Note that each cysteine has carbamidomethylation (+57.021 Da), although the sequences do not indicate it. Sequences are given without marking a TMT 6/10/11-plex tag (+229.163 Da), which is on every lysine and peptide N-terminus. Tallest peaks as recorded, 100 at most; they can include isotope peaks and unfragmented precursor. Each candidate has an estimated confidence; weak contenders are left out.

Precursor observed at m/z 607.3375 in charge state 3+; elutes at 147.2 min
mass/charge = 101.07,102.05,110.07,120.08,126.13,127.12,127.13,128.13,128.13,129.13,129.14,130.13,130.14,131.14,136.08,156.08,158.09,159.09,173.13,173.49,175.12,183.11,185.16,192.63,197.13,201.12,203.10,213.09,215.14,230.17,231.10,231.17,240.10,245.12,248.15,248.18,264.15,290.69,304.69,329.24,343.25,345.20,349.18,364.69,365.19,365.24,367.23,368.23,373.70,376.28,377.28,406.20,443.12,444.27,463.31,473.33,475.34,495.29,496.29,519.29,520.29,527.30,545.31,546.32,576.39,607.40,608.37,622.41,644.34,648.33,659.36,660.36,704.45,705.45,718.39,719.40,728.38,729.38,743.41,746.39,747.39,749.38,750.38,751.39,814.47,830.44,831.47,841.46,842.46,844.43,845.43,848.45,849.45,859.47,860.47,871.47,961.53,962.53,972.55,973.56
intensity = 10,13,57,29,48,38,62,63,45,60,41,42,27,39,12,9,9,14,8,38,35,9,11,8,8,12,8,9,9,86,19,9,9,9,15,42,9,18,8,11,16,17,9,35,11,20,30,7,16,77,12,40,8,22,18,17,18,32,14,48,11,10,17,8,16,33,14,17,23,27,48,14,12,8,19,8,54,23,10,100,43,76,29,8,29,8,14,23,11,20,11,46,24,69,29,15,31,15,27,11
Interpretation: DVTNSLLVTELGSSR
Confidence: 99%
Modifications: only the fixed ones
Explained intensity: 63%
Protein's organism: Sus scrofa
Order not fixed by the main ion series: none
Annotated peaks:
y(1)+ 175.12
y(3)+ 349.18
y(4)+ 406.20
y(5)+ 519.29
y(6)+ 648.33
y(7)+ 749.38
y(8)+ 848.45
y(9)+ 961.53
b(1)+ 345.20
b(2)+ 444.27
b(3)+ 545.31
b(4)+ 659.36
b(5)+ 746.39
b(6)+ 859.47
b(7)+ 972.55
y(1)-NH3+ 158.09
y(2)-NH3+ 245.12
y(8)-H2O+ 830.44
b(3)-H2O+ 527.30
b(5)-H2O+ 728.38
b(6)-H2O+ 841.46
a(5)+ 718.39
a(6)+ 831.47
Imm-E 102.05
tag ion 230.17
reporter 126.13
reporter 127.12
reporter 127.13
reporter 128.13
reporter 128.13
reporter 129.13
reporter 129.14
reporter 130.13
reporter 130.14
reporter 131.14
tag ion isotope 231.17
y(5)+ isotope 520.29
b(3)+ isotope 546.32
b(4)+ isotope 660.36
a(5)+ isotope 719.40
b(5)-H2O+ isotope 729.38
b(5)+ isotope 747.39
y(7)+ isotope 750.38
b(6)-H2O+ isotope 842.46
y(8)+ isotope 849.45
b(6)+ isotope 860.47
y(9)+ isotope 962.53
b(7)+ isotope 973.56

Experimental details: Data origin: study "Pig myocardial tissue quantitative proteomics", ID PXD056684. Sample: Sus scrofa domesticus. The study asks how low cumulative doses of doxorubicin affect the myocardium of pigs with pre-existing left ventricular pressure overload from aortic banding. Sixteen pigs were split into control, doxorubicin, banding and banding plus doxorubicin groups, and the heart tissue was analysed by TMT10plex quantitative proteomics, with groups mixed within each multiplex run. Experimental condition: strain: Large White; material: myocardial tissue. Protein cleavage by trypsin. Which instrument and fragmentation? Orbitrap Fusion and HCD.